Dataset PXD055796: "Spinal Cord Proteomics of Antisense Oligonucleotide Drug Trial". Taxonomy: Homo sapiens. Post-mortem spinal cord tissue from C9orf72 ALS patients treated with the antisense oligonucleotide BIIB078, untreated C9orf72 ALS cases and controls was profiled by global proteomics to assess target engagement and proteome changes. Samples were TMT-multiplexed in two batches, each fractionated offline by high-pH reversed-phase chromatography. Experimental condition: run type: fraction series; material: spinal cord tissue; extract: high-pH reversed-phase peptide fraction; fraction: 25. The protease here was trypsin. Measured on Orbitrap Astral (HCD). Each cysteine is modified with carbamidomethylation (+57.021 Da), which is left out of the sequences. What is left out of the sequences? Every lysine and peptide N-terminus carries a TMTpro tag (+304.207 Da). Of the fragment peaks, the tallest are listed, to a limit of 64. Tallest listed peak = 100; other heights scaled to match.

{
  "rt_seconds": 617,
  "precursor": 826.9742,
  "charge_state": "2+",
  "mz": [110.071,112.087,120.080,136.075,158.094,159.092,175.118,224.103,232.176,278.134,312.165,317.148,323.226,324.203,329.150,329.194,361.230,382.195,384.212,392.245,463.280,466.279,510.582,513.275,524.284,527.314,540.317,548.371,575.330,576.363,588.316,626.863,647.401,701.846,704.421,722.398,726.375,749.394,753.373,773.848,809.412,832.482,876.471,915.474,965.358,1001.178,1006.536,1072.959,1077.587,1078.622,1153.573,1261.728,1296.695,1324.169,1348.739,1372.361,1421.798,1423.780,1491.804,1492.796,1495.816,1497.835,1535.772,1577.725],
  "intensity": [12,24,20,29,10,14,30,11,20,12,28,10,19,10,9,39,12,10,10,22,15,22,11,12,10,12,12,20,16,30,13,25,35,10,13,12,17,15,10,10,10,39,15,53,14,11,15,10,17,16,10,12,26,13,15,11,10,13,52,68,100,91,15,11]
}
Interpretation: SALAGQVFFVPGR
Reliability: very strong
Molecular formula: C71[13C]7H122N18[15N]2O19 | Monoisotopic mass: 1651.9371 Da | Protein: Hyaluronan and proteoglycan link protein 2 (HAPLN2, Q9GZV7) | Protein positions: 243-255 | Organism: Homo sapiens | Neutral mass: 1651.934 Da | Termini: one end was not made by the enzyme
Ions assigned:
b(6) 832.48
y(3) 329.19
b(4) 647.40
y(1) 175.12
b(3) 576.36
y(3)-NH3 312.17
imm(R-NH3) 112.09
b(1) 392.25
imm(F) 120.08
a(3) 548.37
y(10) 1077.59
y(5) 575.33
b(8) 1078.62
b(2) 463.28
y(9) 1006.54
b(5) 704.42
y(6) 722.40
y(12) 1261.73
b(11) 1421.80
y(1)-NH3 158.09